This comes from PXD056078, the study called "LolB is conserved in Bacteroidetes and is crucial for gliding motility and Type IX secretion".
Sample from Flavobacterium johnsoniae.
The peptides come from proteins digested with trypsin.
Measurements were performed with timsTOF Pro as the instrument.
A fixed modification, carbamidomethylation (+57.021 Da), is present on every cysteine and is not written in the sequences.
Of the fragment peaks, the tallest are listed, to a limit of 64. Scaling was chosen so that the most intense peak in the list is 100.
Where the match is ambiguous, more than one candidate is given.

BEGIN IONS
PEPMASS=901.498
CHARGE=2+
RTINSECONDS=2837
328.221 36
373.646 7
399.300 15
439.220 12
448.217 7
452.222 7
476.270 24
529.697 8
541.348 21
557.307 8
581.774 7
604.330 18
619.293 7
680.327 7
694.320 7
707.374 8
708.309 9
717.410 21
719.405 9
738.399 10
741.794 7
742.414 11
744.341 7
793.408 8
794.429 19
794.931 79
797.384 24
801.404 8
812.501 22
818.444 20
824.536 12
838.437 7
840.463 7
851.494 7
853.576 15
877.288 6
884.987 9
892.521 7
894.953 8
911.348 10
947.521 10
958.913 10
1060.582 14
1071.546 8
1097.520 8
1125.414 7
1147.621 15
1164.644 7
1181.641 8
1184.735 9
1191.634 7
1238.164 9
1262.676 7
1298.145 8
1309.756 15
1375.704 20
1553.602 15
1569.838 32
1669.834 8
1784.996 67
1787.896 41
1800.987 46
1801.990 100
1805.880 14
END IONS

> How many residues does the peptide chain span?
16 residues long.

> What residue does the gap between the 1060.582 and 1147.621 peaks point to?
The residue mass of serine (S) is 87.032, which matches the gap of 87.039.

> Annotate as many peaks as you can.
mz,ion
476.270,y4
604.330,y5
717.410,y6
947.521,y8
1060.582,y9
1147.621,y10
1375.704,y12
794.429,y14^2+
328.221,b3
742.414,b7
1569.838,y14-H2O
1181.641,b11-NH3
1801.990,parent

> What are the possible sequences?
1. TILVNNSLETLQELSK [high]

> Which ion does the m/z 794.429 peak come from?
The peak at m/z 794.429 comes from y14^2+, that is, the last 14 residues (LVNNSLETLQELSK), charge 2+.

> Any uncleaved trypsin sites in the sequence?
No missed sites.

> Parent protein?
UDP-N-acetylmuramoyl-tripeptide--D-alanyl-D-alanine ligase (murF, Q8KRM7), residues 67 to 82.

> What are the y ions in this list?
y4, y5, y6, y8, y9, y10, y12 and y14.